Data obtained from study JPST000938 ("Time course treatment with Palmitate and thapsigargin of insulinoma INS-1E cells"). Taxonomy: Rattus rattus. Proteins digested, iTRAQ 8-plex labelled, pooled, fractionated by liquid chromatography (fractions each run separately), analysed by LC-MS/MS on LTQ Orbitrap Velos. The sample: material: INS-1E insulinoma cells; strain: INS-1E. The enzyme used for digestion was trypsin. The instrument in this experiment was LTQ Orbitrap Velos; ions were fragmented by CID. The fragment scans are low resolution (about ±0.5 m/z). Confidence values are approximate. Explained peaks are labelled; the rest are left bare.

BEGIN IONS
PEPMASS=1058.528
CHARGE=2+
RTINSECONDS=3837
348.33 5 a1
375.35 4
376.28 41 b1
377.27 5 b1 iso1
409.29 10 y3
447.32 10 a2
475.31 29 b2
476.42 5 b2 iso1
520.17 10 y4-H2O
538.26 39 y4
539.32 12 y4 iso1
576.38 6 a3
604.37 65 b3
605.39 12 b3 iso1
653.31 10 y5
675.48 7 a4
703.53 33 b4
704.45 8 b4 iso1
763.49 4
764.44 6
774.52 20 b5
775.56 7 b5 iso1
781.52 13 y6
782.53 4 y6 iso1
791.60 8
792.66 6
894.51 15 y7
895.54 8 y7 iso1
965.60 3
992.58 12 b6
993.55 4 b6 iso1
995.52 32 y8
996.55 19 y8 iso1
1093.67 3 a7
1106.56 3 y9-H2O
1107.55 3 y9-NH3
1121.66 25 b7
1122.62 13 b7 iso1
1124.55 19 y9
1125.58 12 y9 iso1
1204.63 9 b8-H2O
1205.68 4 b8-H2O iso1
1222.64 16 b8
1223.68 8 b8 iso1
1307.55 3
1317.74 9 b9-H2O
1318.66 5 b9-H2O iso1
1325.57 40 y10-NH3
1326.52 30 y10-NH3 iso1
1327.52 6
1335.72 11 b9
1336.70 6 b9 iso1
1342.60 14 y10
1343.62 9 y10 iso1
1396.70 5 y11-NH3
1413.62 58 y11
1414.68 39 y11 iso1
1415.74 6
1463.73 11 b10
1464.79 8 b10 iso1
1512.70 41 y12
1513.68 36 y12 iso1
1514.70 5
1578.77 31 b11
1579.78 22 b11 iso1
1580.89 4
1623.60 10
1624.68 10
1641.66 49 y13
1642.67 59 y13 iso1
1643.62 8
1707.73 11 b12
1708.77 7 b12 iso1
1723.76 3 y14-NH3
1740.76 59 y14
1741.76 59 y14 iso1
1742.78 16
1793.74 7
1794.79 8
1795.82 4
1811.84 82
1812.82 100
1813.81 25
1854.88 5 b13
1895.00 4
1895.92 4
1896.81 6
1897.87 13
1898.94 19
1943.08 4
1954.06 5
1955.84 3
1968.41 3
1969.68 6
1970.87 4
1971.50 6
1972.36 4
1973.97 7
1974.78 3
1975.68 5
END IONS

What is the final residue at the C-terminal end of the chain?
Arginine (R)

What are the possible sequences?
1. (+304.21)-AVEVAW(+31.99)ETLQDEFSR	strong

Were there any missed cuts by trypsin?
Count: 0.

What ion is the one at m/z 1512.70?
The peak at m/z 1512.70 belongs to y12, i.e. the last 12 residues (VAWETLQDEFSR), charge 1+.